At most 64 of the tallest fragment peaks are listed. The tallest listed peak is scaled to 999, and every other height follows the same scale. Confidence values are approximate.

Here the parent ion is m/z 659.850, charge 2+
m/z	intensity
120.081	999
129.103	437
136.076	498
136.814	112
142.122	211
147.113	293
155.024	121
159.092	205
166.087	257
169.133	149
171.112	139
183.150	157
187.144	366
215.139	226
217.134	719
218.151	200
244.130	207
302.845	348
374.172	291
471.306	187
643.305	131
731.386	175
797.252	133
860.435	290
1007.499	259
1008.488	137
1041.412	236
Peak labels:
m/z 147.113: y(1) +K
m/z 218.151: y(2) +A
m/z 731.386: y(7)
m/z 860.435: y(8) +E
m/z 1007.499: y(9) +F
m/z 215.139: b(2) +IT
m/z 129.103: y(1)-H2O
m/z 187.144: a(2)
m/z 374.172: PFE internal
m/z 120.081: immonium F
Candidates:
1) ITPFEVDEAVAK [firm, 99%]
Modified residues: none
Molecular formula: C60H95N13O20
Matched intensity: 47%
Cleavages seen: 6 of 11
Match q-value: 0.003
Order not shown by the fragments: I1-T2, V6-V10

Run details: Recorded for this sample: material: conidial surface peptides (trypsin shaving); medium: potato dextrose agar. The peptides come from proteins digested with trypsin. The spectra were recorded on Q Exactive HF.